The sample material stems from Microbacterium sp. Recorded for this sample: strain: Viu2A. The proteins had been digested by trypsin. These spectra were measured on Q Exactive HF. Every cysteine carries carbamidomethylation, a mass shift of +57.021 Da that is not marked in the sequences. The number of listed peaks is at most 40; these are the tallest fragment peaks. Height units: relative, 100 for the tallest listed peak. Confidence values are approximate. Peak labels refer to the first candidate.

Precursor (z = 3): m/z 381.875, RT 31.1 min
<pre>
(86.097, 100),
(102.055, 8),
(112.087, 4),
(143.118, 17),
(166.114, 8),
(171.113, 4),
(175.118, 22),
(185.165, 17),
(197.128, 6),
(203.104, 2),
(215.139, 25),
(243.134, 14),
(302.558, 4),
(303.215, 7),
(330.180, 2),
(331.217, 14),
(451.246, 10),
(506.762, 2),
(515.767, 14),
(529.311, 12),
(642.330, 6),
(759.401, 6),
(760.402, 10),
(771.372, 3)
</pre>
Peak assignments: L/I immonium = 86.097, a2 = 215.139, y1 = 175.118, y2 = 331.217, b2 = 243.134, y8++ = 515.767, y7++ = 451.246, E immonium = 102.055, y2++ = 166.114, y5-NH3 = 642.330, R-NH3 immonium = 112.087, y6-NH3 = 771.372, y5++ = 330.180, y8-H2O++ = 506.762
What it could be:
* IEIENVDRR | 99%
Modifications: none
Formula: C47H82N16O17
Monoisotopic mass: 1142.6044 Da
Cleavages seen: 5 of 8
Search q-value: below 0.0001
Protein match: Elongation factor P (efp, A0ACD4BA82)
Stretches of unproven order: I3-E4, N5-D7